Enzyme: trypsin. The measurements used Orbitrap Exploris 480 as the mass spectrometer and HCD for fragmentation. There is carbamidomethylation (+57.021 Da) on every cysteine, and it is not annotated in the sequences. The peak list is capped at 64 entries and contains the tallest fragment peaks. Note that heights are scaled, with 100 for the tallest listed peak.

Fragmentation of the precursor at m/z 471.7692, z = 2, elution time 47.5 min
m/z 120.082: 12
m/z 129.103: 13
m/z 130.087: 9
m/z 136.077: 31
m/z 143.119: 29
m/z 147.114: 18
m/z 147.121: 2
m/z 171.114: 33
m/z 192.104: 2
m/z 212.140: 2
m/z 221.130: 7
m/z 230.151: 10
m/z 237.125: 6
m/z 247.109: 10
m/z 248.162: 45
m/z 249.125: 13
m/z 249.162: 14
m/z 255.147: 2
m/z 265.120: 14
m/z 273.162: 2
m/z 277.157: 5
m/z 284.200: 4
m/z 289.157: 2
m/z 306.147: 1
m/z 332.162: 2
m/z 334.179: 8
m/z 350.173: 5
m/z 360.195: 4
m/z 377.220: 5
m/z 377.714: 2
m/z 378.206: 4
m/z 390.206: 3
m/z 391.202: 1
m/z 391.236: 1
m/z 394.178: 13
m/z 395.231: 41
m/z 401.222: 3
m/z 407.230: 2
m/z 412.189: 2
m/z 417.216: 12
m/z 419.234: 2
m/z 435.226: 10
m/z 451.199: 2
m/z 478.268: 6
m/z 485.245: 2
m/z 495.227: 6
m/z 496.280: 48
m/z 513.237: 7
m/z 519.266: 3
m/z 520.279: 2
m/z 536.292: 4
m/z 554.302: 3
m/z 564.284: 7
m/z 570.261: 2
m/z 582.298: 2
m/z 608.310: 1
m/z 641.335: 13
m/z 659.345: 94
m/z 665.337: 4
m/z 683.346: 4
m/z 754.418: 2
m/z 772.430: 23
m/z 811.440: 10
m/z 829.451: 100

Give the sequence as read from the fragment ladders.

The precursor has m/z 471.7692 and charge 2+, which gives a neutral mass of 941.524 Da.

y ladder, starting at 19.018 for water plus a proton, read from the C-terminus:
y1 147.114: +128.096 = K
y2 248.162: +101.048 = T
y3 395.231: +147.069 = F
y4 496.280: +101.049 = T
y5 659.345: +163.065 = Y
y6 772.430: +113.085 = L/I
y7 829.451: +57.021 = G
Mass difference, last y ion to MH+: 113.08 = L/I

Beginning at a proton (1.007), read the b ions from the N-terminus:
b2 171.114: +170.107 = a gap that could be A + V, or G + L/I
b3 284.200: +113.086 = L/I

LGIYTFTK, calculated mass 941.522 Da, is the peptide that was matched. Telling L from I takes more than these masses.

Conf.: high
Fragment assignments: {"120.08": "immonium F", "129.10": "y1-18", "130.09": "y1-17", "136.08": "immonium Y", "143.12": "a2", "147.11": "y1", "171.11": "b2", "221.13": "internal-TF-28", "230.15": "y2-18", "237.13": "internal-YT-28", "247.11": "internal-YT-18", "248.16": "y2", "249.13": "internal-TF", "249.16": "internal-IY-28", "265.12": "internal-YT", "277.16": "internal-IY", "284.20": "b3", "332.16": "internal-TFT-18", "334.18": "internal-GIY", "350.17": "internal-TFT", "377.22": "y3-18", "377.71": "y6-18^2", "378.21": "y3-17", "394.18": "internal-YTF-18", "395.23": "y3", "412.19": "internal-YTF", "435.23": "internal-GIYT", "478.27": "y4-18", "496.28": "y4", "513.24": "internal-YTFT", "641.34": "y5-18", "659.35": "y5", "754.42": "y6-18", "772.43": "y6", "811.44": "y7-18", "829.45": "y7"}